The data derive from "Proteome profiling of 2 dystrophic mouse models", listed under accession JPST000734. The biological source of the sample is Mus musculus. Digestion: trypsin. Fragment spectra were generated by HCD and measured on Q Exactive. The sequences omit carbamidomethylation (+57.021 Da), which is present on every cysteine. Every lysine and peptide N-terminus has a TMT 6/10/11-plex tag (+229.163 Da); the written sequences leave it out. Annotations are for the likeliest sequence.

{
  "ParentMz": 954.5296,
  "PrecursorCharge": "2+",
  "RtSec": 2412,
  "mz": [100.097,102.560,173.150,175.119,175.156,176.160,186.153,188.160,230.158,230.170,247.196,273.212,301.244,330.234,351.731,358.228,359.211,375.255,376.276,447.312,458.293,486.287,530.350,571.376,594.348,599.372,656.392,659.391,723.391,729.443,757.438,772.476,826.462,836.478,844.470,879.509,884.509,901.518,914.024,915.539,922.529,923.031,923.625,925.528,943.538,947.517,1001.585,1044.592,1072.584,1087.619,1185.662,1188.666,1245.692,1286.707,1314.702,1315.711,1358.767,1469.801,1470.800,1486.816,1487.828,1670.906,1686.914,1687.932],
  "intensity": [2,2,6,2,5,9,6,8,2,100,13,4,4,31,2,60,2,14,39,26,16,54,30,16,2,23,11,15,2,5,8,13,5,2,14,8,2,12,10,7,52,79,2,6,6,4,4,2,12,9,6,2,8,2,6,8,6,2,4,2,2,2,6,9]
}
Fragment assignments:
* 230.170 = cleaved tag
* 330.234 = a1
* 358.228 = b1
* 376.276 = y1
* 447.312 = y2
* 458.293 = a2
* 486.287 = b2
* 530.350 = y3-CH4SO
* 571.376 = a3
* 594.348 = y3
* 599.372 = b3
* 656.392 = b4
* 659.391 = y4-CH4SO
* 723.391 = y4
* 729.443 = a5
* 757.438 = b5
* 772.476 = y5-CH4SO
* 826.462 = b6-H2O
* 836.478 = y5
* 844.470 = b6
* 901.518 = y6-CH4SO
* 915.539 = a7
* 922.529 = prec-CH4SO++
* 923.031 = prec-CH4SO++ 13C
* 925.528 = b7-H2O
* 943.538 = b7
* 1044.592 = a8
* 1072.584 = b8
* 1087.619 = y8-CH4SO
* 1185.662 = b9
* 1188.666 = y9-CH4SO
* 1245.692 = y10-CH4SO
* 1286.707 = a10
* 1314.702 = b10
* 1315.711 = b10 13C
* 1358.767 = y11-CH4SO
Best hit: QQLGTSVELEM[Oxidation]AK (prob. 0.99)
Chemical formula: C76[13C]8H144N18[15N]2O27S
Calculated mass: 1907.0440 Da
Precursor mass error: +0.4 ppm
Explained intensity: 83%
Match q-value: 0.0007
Organism: Mus musculus
Precursor neutral mass: 1907.045 Da
Residues the ladder does not order: none